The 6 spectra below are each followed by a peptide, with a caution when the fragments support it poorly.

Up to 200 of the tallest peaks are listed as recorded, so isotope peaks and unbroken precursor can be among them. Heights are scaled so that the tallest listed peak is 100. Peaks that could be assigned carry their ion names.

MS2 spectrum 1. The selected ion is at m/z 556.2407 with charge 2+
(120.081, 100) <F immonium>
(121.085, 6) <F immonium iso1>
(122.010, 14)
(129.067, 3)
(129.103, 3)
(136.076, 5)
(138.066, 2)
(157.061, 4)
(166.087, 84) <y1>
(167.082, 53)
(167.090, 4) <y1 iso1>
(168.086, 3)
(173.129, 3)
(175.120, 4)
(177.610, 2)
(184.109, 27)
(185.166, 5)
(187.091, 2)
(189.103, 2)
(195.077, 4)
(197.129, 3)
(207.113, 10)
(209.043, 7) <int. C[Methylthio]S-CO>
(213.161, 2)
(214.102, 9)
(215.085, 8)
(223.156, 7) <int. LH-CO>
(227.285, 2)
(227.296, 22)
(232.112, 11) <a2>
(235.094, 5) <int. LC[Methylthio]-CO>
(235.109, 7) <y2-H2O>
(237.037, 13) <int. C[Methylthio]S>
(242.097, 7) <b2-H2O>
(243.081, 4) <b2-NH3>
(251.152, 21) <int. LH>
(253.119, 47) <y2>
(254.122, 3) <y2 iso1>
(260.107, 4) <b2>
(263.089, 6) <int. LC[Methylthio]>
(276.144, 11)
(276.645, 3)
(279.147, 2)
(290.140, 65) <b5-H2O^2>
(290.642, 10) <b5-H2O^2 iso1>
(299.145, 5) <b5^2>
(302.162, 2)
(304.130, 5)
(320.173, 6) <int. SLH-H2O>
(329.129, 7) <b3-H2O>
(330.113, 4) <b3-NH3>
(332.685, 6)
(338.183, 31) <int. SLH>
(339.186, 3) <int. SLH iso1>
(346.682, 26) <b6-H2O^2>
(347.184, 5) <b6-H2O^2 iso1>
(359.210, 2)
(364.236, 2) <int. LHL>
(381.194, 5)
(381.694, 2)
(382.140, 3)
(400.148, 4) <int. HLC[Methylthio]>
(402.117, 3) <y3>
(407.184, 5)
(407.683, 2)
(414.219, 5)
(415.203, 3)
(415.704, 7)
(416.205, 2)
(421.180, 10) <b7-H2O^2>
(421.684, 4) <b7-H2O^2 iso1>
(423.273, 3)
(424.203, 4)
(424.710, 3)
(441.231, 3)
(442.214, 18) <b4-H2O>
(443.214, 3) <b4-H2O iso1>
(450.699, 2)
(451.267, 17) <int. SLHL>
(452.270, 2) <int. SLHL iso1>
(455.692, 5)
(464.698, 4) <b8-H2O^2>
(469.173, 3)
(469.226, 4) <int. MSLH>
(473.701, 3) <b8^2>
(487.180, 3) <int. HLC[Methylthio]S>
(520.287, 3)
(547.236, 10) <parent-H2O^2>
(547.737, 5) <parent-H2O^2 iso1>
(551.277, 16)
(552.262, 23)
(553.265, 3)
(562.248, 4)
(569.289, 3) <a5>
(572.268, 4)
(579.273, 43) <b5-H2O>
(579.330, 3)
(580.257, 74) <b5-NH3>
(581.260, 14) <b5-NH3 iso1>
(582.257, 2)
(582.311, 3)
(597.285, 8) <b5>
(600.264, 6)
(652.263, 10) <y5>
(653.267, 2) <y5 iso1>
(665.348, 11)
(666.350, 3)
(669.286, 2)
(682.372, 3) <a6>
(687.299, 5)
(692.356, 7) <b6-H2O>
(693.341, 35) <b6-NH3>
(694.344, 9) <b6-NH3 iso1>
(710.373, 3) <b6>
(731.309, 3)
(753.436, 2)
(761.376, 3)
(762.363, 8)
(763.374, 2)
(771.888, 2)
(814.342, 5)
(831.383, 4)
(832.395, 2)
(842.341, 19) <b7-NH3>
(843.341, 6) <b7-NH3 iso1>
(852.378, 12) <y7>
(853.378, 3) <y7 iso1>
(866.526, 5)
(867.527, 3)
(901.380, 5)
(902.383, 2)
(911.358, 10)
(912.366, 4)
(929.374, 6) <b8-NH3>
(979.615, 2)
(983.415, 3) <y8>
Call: QMSLHLC[Methylthio]SF
Confidence: very strong
Elemental formula: C47H74N12O13S3; Share of listed intensity explained: 66%; Measured neutral mass: 1110.467 Da

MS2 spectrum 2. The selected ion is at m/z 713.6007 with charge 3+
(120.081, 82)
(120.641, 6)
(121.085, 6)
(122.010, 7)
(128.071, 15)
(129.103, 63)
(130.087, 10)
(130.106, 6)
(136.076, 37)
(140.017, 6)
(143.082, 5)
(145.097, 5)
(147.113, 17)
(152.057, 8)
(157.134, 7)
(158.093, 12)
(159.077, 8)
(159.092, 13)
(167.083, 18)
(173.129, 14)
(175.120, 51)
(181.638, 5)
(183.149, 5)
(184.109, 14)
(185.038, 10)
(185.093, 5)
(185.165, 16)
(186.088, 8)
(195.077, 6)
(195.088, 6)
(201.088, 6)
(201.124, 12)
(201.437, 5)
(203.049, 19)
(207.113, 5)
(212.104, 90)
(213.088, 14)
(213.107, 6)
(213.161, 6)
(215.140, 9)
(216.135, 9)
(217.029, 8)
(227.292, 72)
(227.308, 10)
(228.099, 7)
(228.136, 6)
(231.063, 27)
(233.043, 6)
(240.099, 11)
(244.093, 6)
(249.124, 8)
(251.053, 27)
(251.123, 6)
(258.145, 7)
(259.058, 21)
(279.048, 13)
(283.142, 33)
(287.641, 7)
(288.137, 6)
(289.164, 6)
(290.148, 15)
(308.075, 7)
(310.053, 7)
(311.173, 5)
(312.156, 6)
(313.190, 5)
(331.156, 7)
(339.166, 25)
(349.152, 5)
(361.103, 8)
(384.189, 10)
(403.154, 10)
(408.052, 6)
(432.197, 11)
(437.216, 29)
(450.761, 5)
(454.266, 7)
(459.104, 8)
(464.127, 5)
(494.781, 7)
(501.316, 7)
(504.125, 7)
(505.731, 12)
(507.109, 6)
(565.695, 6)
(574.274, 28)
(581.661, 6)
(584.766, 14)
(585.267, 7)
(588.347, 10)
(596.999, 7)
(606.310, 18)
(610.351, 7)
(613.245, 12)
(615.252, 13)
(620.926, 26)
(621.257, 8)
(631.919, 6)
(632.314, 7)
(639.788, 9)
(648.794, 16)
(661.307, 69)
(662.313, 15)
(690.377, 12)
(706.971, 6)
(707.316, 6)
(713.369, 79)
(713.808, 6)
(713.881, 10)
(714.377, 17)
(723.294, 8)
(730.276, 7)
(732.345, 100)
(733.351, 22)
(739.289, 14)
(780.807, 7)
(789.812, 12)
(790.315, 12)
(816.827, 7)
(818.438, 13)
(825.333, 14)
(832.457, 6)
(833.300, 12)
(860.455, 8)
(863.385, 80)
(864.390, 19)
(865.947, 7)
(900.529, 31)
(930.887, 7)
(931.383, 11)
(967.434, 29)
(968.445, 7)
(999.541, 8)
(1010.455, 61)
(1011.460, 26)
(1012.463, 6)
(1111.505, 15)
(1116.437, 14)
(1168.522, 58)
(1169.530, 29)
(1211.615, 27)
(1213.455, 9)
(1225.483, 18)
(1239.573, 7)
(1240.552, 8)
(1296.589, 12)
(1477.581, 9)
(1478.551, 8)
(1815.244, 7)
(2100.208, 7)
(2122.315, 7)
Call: unassigned
Measured neutral mass: 2137.780 Da

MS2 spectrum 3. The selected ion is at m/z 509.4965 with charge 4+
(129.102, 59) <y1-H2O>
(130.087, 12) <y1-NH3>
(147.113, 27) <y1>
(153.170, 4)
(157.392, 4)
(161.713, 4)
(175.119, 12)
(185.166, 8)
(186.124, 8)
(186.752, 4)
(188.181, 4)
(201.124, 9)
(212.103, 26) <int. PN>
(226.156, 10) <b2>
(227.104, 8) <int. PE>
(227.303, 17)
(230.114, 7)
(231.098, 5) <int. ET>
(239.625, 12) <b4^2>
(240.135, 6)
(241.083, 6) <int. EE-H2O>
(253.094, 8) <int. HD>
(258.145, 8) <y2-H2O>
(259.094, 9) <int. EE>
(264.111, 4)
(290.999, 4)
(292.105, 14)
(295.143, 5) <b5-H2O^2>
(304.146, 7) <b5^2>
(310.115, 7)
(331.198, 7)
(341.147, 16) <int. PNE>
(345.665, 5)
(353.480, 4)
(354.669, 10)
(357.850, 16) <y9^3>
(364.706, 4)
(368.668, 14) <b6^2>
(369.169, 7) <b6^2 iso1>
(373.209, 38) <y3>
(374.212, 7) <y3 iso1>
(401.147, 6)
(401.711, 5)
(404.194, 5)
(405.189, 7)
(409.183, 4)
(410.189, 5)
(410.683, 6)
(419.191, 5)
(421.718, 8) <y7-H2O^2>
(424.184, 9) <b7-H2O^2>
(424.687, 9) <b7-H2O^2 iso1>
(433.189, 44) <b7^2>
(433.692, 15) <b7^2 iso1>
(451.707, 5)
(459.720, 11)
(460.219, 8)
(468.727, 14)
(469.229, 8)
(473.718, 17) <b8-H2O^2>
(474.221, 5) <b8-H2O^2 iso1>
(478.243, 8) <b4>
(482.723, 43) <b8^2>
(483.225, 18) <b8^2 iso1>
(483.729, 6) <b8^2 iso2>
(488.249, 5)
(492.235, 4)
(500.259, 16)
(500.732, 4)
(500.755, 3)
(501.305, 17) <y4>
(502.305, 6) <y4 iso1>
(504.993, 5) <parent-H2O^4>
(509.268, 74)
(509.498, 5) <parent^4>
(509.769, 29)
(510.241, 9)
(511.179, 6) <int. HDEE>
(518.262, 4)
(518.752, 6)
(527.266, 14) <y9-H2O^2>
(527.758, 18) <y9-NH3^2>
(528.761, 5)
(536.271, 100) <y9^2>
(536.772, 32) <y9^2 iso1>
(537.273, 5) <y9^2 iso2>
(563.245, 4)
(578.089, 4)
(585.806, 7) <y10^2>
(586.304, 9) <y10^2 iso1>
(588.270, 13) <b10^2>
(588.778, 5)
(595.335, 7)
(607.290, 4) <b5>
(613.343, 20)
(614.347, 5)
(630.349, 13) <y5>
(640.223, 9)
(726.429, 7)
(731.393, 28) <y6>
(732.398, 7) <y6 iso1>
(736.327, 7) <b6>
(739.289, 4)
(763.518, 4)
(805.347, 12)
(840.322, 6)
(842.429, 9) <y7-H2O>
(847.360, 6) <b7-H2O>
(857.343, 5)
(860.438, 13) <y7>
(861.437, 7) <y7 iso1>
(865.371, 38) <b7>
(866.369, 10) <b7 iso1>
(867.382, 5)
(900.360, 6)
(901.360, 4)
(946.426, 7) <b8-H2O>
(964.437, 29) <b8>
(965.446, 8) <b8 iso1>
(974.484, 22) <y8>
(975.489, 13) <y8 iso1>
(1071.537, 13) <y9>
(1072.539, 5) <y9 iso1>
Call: PKHDEEEVPNETEKPEK
Confidence: very strong
Elemental formula: C86H135N23O34; Share of listed intensity explained: 66%; Measured neutral mass: 2033.957 Da

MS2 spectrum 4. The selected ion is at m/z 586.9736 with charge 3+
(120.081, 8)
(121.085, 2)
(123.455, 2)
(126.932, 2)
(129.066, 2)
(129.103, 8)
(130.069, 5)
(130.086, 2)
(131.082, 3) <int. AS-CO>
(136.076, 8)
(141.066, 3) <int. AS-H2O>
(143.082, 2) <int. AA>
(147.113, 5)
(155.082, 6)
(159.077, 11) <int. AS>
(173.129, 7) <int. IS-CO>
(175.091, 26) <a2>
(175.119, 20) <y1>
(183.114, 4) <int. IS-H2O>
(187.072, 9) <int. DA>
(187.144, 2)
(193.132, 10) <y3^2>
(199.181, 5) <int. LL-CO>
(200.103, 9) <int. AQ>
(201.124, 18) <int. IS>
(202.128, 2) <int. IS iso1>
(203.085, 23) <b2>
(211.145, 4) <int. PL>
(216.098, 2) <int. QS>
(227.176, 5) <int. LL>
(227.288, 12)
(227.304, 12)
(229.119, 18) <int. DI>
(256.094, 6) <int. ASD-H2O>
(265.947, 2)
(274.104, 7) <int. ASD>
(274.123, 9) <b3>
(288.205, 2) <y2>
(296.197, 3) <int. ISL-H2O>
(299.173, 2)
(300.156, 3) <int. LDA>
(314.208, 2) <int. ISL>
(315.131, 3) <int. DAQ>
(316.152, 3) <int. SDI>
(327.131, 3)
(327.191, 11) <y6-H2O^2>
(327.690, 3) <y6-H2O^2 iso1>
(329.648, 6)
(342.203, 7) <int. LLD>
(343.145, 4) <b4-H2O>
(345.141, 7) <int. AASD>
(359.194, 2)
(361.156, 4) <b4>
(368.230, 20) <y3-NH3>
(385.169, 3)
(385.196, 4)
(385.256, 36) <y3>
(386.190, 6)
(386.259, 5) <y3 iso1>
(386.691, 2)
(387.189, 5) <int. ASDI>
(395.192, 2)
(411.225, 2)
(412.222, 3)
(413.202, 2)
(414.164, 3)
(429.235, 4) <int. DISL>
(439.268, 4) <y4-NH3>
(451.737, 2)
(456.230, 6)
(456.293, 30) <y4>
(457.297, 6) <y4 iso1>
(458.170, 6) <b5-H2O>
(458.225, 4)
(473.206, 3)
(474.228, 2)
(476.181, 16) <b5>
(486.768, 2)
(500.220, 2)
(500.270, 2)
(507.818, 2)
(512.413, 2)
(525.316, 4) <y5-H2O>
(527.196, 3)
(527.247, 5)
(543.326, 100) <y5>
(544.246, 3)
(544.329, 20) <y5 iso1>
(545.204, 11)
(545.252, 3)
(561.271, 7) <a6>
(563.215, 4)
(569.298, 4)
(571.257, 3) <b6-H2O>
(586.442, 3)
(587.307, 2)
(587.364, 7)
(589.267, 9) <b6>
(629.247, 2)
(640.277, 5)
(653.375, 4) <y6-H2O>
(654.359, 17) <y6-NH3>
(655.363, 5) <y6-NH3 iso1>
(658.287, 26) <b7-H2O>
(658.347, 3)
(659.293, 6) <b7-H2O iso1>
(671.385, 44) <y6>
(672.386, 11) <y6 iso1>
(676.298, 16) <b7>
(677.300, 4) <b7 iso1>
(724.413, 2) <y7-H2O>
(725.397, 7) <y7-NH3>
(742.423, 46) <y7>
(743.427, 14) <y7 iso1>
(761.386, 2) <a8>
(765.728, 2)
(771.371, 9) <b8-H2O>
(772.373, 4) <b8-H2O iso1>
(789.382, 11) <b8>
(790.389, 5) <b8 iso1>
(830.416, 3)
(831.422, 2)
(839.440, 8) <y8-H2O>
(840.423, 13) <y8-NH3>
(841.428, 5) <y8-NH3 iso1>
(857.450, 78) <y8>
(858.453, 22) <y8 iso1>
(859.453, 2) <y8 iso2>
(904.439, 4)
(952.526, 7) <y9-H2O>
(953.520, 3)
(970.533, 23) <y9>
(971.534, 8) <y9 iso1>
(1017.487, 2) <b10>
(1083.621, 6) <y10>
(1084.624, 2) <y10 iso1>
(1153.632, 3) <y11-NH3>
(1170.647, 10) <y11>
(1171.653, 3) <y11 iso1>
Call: MAASDISLLDAQSAPLR
Confidence: very strong
Elemental formula: C74H127N21O26S; Share of listed intensity explained: 81%; Measured neutral mass: 1757.899 Da

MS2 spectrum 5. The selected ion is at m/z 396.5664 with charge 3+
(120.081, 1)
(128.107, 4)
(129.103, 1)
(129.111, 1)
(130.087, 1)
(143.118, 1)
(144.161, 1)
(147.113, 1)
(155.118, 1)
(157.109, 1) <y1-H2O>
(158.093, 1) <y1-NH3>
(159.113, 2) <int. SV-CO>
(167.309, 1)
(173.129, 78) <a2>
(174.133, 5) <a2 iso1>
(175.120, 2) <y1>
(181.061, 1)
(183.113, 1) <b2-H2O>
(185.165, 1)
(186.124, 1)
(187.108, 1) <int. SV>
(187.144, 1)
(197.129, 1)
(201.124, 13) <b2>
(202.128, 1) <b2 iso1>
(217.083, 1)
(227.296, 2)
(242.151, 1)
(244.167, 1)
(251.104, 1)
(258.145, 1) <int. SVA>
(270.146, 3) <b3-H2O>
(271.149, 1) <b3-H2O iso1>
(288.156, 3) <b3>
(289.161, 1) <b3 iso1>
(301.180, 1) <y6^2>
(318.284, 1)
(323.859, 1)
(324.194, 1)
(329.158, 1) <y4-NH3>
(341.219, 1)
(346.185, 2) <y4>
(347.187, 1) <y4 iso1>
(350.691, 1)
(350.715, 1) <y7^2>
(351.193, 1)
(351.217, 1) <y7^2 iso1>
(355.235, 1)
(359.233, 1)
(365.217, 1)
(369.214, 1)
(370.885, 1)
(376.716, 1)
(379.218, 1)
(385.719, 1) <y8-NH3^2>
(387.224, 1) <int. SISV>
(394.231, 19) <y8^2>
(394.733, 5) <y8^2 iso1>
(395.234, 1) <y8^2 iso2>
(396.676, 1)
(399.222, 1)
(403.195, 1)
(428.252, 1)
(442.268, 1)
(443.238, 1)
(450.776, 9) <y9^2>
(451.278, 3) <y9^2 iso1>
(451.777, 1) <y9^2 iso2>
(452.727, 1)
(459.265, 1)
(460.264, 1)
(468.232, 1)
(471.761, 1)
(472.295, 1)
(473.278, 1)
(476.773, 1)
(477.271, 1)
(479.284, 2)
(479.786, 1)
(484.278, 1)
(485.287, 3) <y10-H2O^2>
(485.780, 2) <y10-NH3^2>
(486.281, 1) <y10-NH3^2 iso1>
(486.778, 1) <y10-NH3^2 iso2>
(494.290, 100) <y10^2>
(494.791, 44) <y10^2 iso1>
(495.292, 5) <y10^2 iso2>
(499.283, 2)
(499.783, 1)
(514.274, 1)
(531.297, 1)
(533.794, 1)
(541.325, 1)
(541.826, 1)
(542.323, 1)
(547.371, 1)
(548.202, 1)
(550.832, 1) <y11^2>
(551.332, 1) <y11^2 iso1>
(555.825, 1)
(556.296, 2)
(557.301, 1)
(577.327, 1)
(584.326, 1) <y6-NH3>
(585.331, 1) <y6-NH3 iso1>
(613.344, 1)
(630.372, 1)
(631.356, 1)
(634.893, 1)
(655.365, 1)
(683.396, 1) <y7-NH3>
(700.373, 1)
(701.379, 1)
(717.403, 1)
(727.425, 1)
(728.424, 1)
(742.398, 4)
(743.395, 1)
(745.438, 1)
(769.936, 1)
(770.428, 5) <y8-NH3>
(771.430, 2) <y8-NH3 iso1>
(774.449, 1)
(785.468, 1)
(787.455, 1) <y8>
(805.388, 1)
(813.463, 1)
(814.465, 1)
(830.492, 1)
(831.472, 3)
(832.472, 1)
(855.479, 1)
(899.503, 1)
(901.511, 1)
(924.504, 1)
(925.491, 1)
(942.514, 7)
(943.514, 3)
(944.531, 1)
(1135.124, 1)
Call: SISISVAR[Dimethyl]GGGR
Confidence: moderate
Measured neutral mass: 1186.677 Da

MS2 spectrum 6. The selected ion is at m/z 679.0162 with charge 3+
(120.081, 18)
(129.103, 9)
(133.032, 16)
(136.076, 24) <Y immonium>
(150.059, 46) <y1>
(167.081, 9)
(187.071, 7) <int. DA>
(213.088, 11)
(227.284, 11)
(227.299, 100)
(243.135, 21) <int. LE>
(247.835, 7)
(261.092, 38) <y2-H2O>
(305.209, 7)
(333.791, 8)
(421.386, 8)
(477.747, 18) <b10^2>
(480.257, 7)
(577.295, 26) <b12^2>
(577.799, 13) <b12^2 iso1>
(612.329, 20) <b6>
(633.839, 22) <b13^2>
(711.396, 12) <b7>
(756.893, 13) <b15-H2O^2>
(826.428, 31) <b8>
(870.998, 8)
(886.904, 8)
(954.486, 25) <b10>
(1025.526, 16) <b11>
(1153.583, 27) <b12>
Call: MGRPVAVDAGAQLYTILEM
Confidence: strong
Elemental formula: C89H147N23O27S2; Share of listed intensity explained: 61%; Measured neutral mass: 2034.027 Da

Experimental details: The sample was prepared from Arabidopsis thaliana. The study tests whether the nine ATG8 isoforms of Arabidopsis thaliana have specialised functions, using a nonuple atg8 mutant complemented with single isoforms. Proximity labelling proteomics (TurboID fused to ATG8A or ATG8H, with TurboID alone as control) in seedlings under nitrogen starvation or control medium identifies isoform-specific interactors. The protease used was trypsin. Instrument: Orbitrap Exploris 480 (fragmentation by HCD).